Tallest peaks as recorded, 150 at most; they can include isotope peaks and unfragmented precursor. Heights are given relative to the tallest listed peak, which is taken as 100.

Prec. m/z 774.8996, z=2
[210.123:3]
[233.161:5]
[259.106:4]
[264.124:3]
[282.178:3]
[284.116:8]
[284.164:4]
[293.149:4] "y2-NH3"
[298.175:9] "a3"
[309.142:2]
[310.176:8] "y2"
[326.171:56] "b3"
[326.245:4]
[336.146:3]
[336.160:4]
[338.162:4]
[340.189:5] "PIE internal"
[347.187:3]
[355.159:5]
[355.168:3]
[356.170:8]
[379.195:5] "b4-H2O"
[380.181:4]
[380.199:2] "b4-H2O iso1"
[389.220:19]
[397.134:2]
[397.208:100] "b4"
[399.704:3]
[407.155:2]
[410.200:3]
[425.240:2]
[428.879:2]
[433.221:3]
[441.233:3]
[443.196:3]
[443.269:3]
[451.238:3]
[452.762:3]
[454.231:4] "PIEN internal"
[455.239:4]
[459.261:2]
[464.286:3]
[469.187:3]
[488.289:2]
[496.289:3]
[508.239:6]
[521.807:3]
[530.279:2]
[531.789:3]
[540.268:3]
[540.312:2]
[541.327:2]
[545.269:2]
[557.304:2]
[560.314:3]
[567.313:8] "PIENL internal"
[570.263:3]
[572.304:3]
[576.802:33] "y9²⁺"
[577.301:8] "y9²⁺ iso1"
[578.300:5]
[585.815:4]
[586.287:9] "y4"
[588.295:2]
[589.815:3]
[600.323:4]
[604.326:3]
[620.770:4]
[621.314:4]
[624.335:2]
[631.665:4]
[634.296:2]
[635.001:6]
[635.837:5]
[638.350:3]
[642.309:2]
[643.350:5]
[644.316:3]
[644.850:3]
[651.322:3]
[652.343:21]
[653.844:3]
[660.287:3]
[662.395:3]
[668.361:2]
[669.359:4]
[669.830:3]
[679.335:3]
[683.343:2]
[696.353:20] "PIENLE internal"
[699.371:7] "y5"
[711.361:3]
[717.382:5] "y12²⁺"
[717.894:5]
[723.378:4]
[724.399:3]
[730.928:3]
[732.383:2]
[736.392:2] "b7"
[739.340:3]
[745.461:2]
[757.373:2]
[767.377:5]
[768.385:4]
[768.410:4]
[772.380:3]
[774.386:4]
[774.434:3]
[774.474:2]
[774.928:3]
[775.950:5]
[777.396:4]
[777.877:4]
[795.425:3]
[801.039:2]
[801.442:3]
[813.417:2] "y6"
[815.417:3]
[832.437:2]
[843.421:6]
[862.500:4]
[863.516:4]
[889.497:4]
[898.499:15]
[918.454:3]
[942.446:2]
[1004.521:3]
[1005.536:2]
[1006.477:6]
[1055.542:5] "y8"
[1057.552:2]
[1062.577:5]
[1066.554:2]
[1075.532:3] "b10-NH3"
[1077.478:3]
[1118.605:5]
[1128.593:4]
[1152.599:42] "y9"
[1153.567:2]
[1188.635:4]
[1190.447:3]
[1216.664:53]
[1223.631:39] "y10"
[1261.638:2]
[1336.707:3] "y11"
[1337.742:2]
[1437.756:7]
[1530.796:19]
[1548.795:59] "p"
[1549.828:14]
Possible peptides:
- DPIAPIENLEFYK, probability 99%
Chemical formula: C73H109N15O22
Theoretical neutral mass: 1547.7872 Da
Bond coverage: 9 of 12
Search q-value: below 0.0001
Protein's organism: Saccharomyces cerevisiae
Precursor neutral mass: 1547.785 Da

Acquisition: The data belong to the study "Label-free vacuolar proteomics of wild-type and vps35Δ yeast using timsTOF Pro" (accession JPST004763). Material from Saccharomyces cerevisiae was analysed. Recorded for this sample: strain: BY4741; material: isolated vacuoles; genotype: vps35 deletion; time: stationary phase. The digest was prepared with trypsin. The peptides were measured on timsTOF Pro.